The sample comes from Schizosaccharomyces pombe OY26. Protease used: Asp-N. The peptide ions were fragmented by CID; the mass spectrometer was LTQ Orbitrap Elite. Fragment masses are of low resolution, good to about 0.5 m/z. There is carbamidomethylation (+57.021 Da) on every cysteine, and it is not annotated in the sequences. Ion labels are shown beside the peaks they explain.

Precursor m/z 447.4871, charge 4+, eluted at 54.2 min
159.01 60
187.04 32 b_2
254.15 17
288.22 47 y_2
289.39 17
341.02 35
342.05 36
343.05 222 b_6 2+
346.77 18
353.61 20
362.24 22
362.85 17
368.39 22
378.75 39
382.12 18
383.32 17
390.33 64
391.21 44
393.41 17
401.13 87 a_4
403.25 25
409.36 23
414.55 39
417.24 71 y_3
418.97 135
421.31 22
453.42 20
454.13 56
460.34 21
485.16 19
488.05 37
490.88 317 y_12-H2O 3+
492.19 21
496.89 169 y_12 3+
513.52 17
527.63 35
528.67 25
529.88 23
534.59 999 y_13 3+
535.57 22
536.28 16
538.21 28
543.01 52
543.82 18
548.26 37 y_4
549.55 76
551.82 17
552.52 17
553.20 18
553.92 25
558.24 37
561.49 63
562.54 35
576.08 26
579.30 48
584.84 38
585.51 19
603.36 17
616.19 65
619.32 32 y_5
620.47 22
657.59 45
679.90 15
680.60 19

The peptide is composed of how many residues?
Residue count: 15.

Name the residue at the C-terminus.
Arginine, i.e. R.

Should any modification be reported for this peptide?
No, none to report.

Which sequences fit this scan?
DAIEKKQFAHAMELR
How sure: 99%
Competing matches: nothing close

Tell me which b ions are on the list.
b2 and b6.